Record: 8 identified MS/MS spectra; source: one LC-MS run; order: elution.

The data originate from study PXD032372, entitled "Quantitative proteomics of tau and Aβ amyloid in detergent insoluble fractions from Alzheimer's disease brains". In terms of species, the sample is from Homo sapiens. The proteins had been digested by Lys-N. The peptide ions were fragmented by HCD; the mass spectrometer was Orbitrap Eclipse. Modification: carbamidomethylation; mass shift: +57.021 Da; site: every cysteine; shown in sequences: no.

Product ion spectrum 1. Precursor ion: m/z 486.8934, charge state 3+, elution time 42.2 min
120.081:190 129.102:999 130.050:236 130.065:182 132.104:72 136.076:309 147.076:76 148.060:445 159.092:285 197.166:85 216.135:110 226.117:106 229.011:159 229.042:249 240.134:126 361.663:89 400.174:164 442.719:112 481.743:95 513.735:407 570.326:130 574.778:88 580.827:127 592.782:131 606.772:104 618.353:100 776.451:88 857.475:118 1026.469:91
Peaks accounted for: 148.060 y1, 400.174 b6^2+, 1026.469 b8, 513.735 b8^2+, 606.772 b9^2+, 130.050 y1-H2O, 240.134 b2-H2O, 159.092 immonium W
Assignment: KEQEHM(+15.99)INWVE [probable, 90%]
Molecular formula: C63H95N17O21S; Precursor error: -1.7 ppm; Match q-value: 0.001; Precursor neutral mass: 1457.658 Da; Residues the ladder does not order: K1-M6, I7-N8

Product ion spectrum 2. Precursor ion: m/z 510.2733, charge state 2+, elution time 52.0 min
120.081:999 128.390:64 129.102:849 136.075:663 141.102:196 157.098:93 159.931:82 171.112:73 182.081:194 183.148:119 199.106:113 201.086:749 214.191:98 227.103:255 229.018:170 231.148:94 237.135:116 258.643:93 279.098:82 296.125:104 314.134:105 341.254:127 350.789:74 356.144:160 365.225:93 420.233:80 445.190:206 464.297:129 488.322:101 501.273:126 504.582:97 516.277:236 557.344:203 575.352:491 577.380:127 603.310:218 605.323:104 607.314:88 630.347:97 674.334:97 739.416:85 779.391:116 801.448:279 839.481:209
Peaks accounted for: 445.190 y4, 341.254 b3, 488.322 b4, 575.352 b5, 801.448 b7, 201.086 y2-H2O, 557.344 b5-H2O, 214.191 a2, 296.125 internal SPE-H2O, 314.134 internal SPE, 356.144 internal PEE, 120.081 immonium F
Assignment: KIVFSPEEA [secure, 99%]
Molecular formula: C47H74N10O15; Precursor error: -1.4 ppm; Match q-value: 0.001; Precursor neutral mass: 1018.532 Da; Residues the ladder does not order: K1-V3, P6-E7, E8-A9
Probably co-isolated: KLTFDSSFSPNTGK/3 at m/z 510.26, with 516.277 y5, 603.310 y6, 605.323 b5, 779.391 b7

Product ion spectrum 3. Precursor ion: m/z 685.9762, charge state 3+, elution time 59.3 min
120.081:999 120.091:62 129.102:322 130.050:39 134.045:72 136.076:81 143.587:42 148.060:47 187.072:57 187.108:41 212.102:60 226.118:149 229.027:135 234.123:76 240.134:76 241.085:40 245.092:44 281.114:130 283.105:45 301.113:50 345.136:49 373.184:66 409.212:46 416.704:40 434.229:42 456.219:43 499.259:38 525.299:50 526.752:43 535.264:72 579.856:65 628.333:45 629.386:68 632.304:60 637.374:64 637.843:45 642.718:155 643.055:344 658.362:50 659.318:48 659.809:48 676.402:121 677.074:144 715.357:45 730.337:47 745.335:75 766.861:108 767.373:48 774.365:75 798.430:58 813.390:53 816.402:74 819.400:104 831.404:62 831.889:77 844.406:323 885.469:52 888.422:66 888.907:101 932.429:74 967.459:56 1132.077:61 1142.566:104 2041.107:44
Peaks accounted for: 134.045 y1, 281.114 y2, 745.335 b6, 844.406 b7, 535.264 b9^2+, 659.318 b11^2+, 766.861 b14^2+, 888.422 b16^2+, 240.134 b2-H2O, 526.752 b9-NH3^2+, 283.105 internal GEN-H2O, 301.113 internal GEN, 632.304 internal PQFTSA, 120.081 immonium F
Assignment: KEKEDDVPQFTSAGENFD [probable, 90%]
Molecular formula: C88H130N22O35; Precursor error: -0.1 ppm; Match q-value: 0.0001; Precursor neutral mass: 2054.907 Da; Residues the ladder does not order: K1-D6, P8-Q9, F10-T11, S12-G14, E15-N16

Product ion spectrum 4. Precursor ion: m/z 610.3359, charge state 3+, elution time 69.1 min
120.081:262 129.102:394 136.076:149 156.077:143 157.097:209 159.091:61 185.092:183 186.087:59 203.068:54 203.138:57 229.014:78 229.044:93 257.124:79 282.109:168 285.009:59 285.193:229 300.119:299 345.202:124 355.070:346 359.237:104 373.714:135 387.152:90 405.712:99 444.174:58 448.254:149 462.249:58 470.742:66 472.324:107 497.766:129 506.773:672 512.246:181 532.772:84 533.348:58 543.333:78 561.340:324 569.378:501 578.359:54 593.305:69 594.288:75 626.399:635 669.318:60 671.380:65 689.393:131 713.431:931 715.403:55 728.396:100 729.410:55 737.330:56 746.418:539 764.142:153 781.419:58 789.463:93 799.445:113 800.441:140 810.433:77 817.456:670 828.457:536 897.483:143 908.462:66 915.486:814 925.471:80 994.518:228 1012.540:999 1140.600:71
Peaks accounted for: 203.138 y2, 359.237 y3, 472.324 y4, 569.378 y5, 285.193 y5^2+, 626.399 y6, 713.431 y7, 828.457 y8, 915.486 y9, 1012.540 y10, 506.773 y10^2+, 1140.600 y12, 448.254 b4, 561.340 b5, 689.393 b6, 345.202 b6^2+, 746.418 b7, 373.714 b7^2+, 817.456 b8, 497.766 y10-H2O^2+, 543.333 b5-H2O, 671.380 b6-H2O, 799.445 b8-H2O, 897.483 b9-NH3, 593.305 b12-H2O^2+, 533.348 a5, 789.463 a8, 157.097 internal PS-CO, 185.092 internal PS, 186.087 internal QG, 203.068 internal SD, 257.124 internal QGA, 282.109 internal PSD-H2O, 300.119 internal PSD, 387.152 internal PSDS, 444.174 internal PSDSG, 120.081 immonium F
Assignment: KAFTIQGAPSDSGPLRIA [secure, 99%]
Molecular formula: C81H133N23O25; Precursor error: +0.9 ppm; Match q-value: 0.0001; Precursor neutral mass: 1827.986 Da; Residues the ladder does not order: K1-T4, I17-A18

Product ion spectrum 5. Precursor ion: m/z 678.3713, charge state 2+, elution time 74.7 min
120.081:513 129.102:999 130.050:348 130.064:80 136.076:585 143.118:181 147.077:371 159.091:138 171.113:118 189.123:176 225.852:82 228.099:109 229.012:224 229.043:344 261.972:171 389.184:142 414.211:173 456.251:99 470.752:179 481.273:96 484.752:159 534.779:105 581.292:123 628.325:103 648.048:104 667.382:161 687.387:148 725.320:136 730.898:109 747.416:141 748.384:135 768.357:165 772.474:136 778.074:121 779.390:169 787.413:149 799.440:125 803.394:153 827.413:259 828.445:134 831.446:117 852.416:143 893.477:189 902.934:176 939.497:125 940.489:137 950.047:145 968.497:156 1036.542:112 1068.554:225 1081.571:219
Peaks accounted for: 189.123 y2, 389.184 b3, 827.413 b7, 414.211 b7^2+, 940.489 b8, 470.752 b8^2+, 1068.554 b9, 534.779 b9^2+, 171.113 y2-H2O
Assignment: KMEPLNNLQVAV [probable, 90%]
Molecular formula: C59H102N16O18S; Precursor error: +0.1 ppm; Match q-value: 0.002; Precursor neutral mass: 1354.728 Da; Residues the ladder does not order: K1-E3, P4-N7, A11-V12

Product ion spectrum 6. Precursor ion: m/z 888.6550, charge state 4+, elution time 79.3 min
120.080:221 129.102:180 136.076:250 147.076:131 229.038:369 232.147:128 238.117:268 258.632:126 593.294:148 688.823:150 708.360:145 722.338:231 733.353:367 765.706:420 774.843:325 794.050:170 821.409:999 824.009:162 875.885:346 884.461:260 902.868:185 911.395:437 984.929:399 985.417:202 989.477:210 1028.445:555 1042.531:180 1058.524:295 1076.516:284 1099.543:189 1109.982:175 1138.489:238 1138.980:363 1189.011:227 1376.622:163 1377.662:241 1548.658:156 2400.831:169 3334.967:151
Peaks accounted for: 147.076 y1, 884.461 y7, 1376.622 y12, 688.823 y12^2+, 1548.658 y14, 774.843 y14^2+, 875.885 y16^2+, 911.395 y17^2+, 984.929 y18^2+, 1028.445 y19^2+, 1109.982 y20^2+, 1138.489 y21^2+, 1189.011 y22^2+, 593.294 b5, 722.338 b6, 821.409 b7, 989.477 b9, 1076.516 b10, 902.868 y17-NH3^2+, 1058.524 b10-H2O, 120.080 immonium F, 136.076 immonium Y, 1138.980 y21^2+ isotope
Assignment: KYSDVEVPASVTGYSFASDGDSGTCSPLRHSFQ [secure, 99%]
Molecular formula: C153H227N41O55S; Precursor error: -1.1 ppm; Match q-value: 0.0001; Precursor neutral mass: 3550.591 Da; Residues the ladder does not order: K1-V5, P8-A9, S18-D19, G20-D21, S22-S26, P27-F32

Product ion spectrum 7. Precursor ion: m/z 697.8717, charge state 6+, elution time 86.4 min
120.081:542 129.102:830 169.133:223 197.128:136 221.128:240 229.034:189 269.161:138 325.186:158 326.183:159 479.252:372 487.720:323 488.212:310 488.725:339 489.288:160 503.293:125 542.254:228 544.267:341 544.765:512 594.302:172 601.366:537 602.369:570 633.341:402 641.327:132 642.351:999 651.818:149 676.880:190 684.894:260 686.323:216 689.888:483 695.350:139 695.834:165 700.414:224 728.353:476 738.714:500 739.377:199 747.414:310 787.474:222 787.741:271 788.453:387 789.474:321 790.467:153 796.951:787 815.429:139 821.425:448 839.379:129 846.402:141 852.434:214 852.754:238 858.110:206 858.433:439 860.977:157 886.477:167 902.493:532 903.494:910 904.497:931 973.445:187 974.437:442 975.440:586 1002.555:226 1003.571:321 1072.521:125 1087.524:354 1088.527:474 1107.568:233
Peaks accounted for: 269.161 y2, 326.183 y3, 542.254 y5, 641.327 y6, 728.353 y7, 479.252 y9^2+, 1072.521 y10, 886.477 y16^2+, 1107.568 y20^2+, 738.714 y20^3+, 787.741 y21^3+, 821.425 y22^3+, 642.351 b11^2+, 747.414 b13^2+, 796.951 b14^2+, 860.977 b15^2+, 169.133 b3-H2O^2+, 633.341 b11-H2O^2+, 689.888 b12-H2O^2+, 788.453 b14-NH3^2+, 902.493 b16-H2O^2+, 325.186 internal PVQ, 120.081 immonium F
Assignment: KLLEGEENRITIPVQTFSNLQIRETSLDTKSVSEGHL [probable, 90%]
Molecular formula: C181H301N51O62; Precursor error: -2.5 ppm; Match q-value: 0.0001; Precursor neutral mass: 4181.187 Da; Residues the ladder does not order: K1-T11, I12-P13, S18-Q21, I22-L27, T29-K30, S33-E34, H36-L37

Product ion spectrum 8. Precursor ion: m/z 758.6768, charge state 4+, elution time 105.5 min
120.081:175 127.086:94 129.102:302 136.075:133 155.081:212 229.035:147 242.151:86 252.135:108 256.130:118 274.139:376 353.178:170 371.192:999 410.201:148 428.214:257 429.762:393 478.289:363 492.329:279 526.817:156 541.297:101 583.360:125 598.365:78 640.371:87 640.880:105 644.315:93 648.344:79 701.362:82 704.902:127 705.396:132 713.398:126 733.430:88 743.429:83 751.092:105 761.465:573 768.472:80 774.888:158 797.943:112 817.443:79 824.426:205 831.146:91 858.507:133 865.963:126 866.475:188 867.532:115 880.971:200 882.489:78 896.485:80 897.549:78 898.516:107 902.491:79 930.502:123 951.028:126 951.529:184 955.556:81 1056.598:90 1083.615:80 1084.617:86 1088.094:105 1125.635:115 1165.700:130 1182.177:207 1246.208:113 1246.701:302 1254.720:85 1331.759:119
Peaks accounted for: 274.139 y3, 371.192 y4, 428.214 y5, 541.297 y6, 127.086 b3^3+, 492.329 b4, 761.465 b7, 858.507 b8, 429.762 b8^2+, 478.289 b9^2+, 526.817 b10^2+, 1165.700 b11, 583.360 b11^2+, 640.371 b12^2+, 704.902 b13^2+, 797.943 b15^2+, 1125.635 b21^2+, 1182.177 b22^2+, 1246.208 b23^2+, 831.146 b23^3+, 256.130 y3-H2O, 353.178 y4-H2O, 410.201 y5-H2O, 155.081 internal GP, 242.151 internal LQ, 252.135 internal GPP, 1246.701 b23^2+ isotope
Assignment: KLHLPTAPPPLNEGESLVSRILQLGPPGT [secure, 99%]
Molecular formula: C137H227N37O40; Precursor error: -2.8 ppm; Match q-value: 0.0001; Precursor neutral mass: 3030.678 Da; Residues the ladder does not order: K1-H3, P5-A7, G14-E15, S16-I21, P27-T29